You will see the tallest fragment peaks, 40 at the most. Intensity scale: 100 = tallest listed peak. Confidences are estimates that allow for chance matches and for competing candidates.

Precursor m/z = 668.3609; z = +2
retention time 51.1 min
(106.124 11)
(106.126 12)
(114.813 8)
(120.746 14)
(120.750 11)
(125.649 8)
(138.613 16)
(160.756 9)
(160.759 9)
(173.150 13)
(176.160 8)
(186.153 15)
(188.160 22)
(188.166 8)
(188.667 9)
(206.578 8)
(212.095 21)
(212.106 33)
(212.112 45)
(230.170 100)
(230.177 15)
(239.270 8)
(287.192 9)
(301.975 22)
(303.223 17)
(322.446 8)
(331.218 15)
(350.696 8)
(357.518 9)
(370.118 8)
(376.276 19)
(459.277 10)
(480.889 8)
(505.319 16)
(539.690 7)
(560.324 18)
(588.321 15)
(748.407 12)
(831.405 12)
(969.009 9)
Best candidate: (tmt)-TAGEAGDEK(tmt) - confident
Chemical formula: C50[13C]8H96N12[15N]2O21 | Calculated mass: 1334.7084 Da | Error: -0.8 ppm | Bonds covered: 5 of 8 | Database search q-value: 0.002 | Protein: Thioredoxin domain-containing protein 5 homolog (prtp, Q9VYV3) | Organism: Drosophila melanogaster | Observed mass: 1334.707 Da | Order not fixed by the main ion series: A2-G3, A5-D7
Peak assignments:
230.170	cleaved tag
303.223	a1
331.218	b1
376.276	y1
459.277	b3
505.319	y2
560.324	a4
588.321	b4
748.407	y5
831.405	b7

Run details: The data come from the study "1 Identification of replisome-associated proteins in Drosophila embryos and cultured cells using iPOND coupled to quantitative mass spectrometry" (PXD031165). The material is from Drosophila melanogaster. Conditions of this sample: material: whole embryos; time: 3-5 h after egg laying (post-MZT); extract: iPOND streptavidin pull-down of EdU-labelled nascent chromatin; multiplexed conditions: EdU pulse and thymidine chase replicates. Digestion: trypsin. For these spectra the fragmentation method was HCD.